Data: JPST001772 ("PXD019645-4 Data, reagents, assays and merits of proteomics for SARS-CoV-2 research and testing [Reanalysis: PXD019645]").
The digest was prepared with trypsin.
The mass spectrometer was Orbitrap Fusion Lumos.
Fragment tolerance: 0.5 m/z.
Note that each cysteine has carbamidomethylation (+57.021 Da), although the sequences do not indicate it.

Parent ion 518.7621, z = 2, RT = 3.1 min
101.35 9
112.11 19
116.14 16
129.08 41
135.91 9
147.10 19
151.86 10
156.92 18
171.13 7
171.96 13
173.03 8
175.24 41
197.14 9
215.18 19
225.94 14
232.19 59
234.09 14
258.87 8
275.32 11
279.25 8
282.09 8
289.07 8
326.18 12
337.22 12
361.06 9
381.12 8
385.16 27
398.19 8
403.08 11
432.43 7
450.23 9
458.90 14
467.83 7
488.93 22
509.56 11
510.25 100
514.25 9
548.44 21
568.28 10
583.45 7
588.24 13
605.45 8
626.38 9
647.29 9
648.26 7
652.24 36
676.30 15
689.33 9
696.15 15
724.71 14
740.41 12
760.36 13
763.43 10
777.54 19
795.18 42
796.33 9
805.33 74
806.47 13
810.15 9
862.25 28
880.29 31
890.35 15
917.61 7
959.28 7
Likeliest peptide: RVEYGAEGR
Match probability: 99%
Molecular formula: C43H69N15O15; Theoretical neutral mass: 1035.5098 Da; Share of listed intensity explained: 37%; Observed mass: 1035.510 Da
Fragment ions:
a1: 129.08
Imm-Y: 135.91
y1: 175.24
y2: 232.19
y3: 361.06
b3: 385.16
b5-17: 588.24
b5: 605.45
y6: 652.24
b6: 676.30
b7: 805.33
b7 13C: 806.47
b8: 862.25
y8: 880.29